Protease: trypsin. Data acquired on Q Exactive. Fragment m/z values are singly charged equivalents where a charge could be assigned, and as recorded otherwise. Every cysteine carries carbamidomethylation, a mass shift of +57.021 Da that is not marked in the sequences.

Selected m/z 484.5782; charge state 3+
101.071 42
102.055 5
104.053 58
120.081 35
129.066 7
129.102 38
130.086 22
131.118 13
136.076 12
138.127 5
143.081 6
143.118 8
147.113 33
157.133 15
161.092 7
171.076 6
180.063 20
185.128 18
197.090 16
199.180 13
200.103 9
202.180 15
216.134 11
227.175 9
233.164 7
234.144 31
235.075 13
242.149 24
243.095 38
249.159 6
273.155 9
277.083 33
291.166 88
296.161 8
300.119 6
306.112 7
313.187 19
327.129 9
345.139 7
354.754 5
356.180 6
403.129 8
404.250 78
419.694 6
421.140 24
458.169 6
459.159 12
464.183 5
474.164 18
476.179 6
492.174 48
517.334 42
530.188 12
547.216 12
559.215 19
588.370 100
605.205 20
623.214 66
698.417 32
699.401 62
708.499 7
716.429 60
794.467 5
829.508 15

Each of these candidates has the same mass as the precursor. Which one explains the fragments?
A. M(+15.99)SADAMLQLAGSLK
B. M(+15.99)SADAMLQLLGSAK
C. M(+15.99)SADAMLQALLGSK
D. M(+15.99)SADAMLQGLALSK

Answer: C, M(+15.99)SADAMLQALLGSK. In terms of matched b and y ions, the counts are 10 for A, 9 for B, 13 for C and 10 for D.

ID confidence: near certain
Ion assignments:
* 101.071 = imm(Q)
* 104.053 = imm(M)
* 129.102 = y_1-H2O
* 130.086 = y_1-NH3
* 147.113 = y_1
* 157.133 = AL-CO internal
* 171.076 = b_2-CH4SO
* 185.128 = AL internal
* 199.180 = LL-CO internal
* 200.103 = QA internal
* 216.134 = y_2-H2O
* 227.175 = LL internal
* 234.144 = y_2
* 235.075 = b_2
* 242.149 = LQ internal
* 273.155 = y_3-H2O
* 291.166 = y_3
* 306.112 = b_3
* 313.187 = LQA internal
* 345.139 = SADA internal
* 403.129 = b_4-H2O
* 404.250 = y_4
* 421.140 = b_4
* 464.183 = a_5
* 474.164 = b_5-H2O
* 492.174 = b_5
* 517.334 = y_5
* 559.215 = b_6-CH4SO
* 588.370 = y_6
* 605.205 = b_6-H2O
* 623.214 = b_6
* 698.417 = y_7-H2O
* 699.401 = y_7-NH3
* 716.429 = y_7
* 829.508 = y_8